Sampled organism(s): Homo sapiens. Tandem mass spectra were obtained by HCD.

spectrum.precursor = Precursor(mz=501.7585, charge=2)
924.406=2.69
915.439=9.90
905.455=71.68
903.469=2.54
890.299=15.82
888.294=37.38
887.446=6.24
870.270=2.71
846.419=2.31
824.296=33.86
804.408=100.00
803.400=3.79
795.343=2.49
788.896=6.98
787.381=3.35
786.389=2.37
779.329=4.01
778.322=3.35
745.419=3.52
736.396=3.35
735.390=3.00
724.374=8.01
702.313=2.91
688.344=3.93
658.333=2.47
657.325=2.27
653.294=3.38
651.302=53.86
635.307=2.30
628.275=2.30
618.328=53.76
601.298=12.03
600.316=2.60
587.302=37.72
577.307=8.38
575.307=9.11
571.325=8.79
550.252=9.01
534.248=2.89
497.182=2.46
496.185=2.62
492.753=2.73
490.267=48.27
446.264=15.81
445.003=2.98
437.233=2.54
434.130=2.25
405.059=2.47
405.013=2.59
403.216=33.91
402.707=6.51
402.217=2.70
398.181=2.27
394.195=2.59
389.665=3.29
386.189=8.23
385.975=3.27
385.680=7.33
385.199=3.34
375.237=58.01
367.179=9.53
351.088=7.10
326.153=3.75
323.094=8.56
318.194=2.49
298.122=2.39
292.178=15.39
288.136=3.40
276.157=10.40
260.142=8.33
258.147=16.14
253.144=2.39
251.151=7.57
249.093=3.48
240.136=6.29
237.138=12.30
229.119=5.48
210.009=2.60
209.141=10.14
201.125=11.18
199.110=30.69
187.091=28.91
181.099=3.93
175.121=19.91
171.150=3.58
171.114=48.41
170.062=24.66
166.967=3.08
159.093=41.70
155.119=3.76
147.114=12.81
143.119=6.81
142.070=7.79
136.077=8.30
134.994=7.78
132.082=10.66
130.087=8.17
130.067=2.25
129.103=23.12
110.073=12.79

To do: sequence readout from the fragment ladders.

For precursor m/z 501.7585 and charge 2+: neutral mass 1001.502 Da.

Reading from the C-terminal end, the y series starts at water plus a proton (19.018):
y1 175.121: +156.103 = R
y3 375.237: +200.116 = maybe L/I + S, or T + V; order not shown
y4 490.267: +115.030 = perhaps D
y5 618.328: +128.061 = Q
y6 804.408: +186.080 = W
y7 905.455: +101.047 = T
Subtract the last y ion from the whole peptide (MH+): 97.05 = P

The b ions, taken from the N-terminus, build up from a proton (1.007):
b2 199.110: +198.103 = maybe P + T; order not shown
b 628.275: +429.165 = residues not identified by this step
Interval from the last b ion to the full peptide (MH+ less H2O): 356.22 = residues not identified by this step

Combined: PTWQ(115.030 Da)(200.116 Da)R. These steps give only the mass of each gap.

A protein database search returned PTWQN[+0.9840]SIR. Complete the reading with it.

Gap 115.030 -> N[+0.9840] (115.027)
Gap 200.116 -> SI (200.116)
The whole peptide comes to 1001.493 Da, against 1001.502 measured.

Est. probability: 99%
Annotation:
m/z 159.093: imm. W
m/z 171.114: a2
m/z 175.121: y1
m/z 181.099: b2-H2O
m/z 199.110: b2
m/z 201.125: internal-SI
m/z 260.142: internal-TW-CO
m/z 288.136: internal-TW
m/z 367.179: b3-H2O
m/z 375.237: y3
m/z 394.195: y6-NH3^2+
m/z 402.707: y6^2+
m/z 490.267: y4
m/z 492.753: precursor-H2O^2+
m/z 600.316: y5-H2O
m/z 601.298: y5-NH3
m/z 618.328: y5
m/z 628.275: b5
m/z 787.381: y6-NH3
m/z 804.408: y6
m/z 887.446: y7-H2O
m/z 905.455: y7